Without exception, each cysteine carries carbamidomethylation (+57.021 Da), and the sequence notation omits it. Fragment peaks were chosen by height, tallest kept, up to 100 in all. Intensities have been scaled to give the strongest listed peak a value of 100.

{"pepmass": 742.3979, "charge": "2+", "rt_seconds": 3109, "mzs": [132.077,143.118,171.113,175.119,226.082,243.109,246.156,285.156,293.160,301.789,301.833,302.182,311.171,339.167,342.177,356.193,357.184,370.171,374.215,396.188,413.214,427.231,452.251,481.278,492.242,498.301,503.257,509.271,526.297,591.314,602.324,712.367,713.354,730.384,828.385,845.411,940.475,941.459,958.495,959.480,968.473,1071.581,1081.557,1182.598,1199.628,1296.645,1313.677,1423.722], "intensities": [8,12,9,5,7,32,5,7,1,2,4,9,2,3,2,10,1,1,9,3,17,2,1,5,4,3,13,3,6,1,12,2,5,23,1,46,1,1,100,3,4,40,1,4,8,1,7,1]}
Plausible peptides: {"AVNQILDQVEQAR": "99%"}
PTMs: none; Theoretical neutral mass: 1482.7791 Da; Matched intensity: 85%; Bond coverage: 11 of 12; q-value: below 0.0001
Assignments: 175.119 is y_1 | 246.156 is y_2 | 374.215 is y_3 | 503.257 is y_4 | 602.324 is y_5 | 730.384 is y_6 | 845.411 is y_7 | 958.495 is y_8 | 1071.581 is y_9 | 1199.628 is y_10 | 1313.677 is y_11 | 171.113 is b_2 | 285.156 is b_3 | 413.214 is b_4 | 526.297 is b_5 | 357.184 is y_3-NH3 | 712.367 is y_6-H2O | 713.354 is y_6-NH3 | 828.385 is y_7-NH3 | 941.459 is y_8-NH3 | 591.314 is y_10-H2O^2+ | 1296.645 is y_11-NH3 | 396.188 is b_4-NH3 | 509.271 is b_5-NH3 | 143.118 is a_2 | 498.301 is a_5 | 243.109 is internal NQ | 342.177 is internal VNQ | 356.193 is internal NQI

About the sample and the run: Material from Sordaria macrospora was analysed. Experimental condition: strain: R19027 (wild type); genotype: wild type; genome: PRJNA391581; material: mycelium; time: 7 days; medium: BMM liquid medium; method: trypsin digestion, pH 8. Enzyme: trypsin.